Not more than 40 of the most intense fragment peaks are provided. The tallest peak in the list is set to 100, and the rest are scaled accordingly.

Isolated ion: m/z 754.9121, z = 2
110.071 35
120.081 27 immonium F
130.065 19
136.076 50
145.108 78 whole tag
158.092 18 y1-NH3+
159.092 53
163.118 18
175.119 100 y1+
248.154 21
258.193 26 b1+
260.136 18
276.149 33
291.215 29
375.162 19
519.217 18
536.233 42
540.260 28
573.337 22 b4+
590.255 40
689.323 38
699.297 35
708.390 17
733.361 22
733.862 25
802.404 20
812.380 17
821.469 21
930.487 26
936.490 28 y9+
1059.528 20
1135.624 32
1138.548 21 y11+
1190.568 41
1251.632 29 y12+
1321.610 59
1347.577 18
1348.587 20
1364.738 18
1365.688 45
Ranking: {"[+144.1021]-LLSDLSNFTGAAR": "90%"}
Mods: an iTRAQ 4-plex tag on the N-terminus
Formula: C63[13C]3H109N18[15N]O21
Precursor error: -1.3 ppm
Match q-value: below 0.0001
Taxon: Mus musculus
Order taken from the database: S3-D4, L5-A12

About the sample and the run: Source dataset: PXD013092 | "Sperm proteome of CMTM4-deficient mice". The biological material was derived from Mus musculus. Recorded for this sample: material: sperm; itraq mix: Cmtm4 knockout and wild type. Cleaved with trypsin. Instrument used: Q Exactive.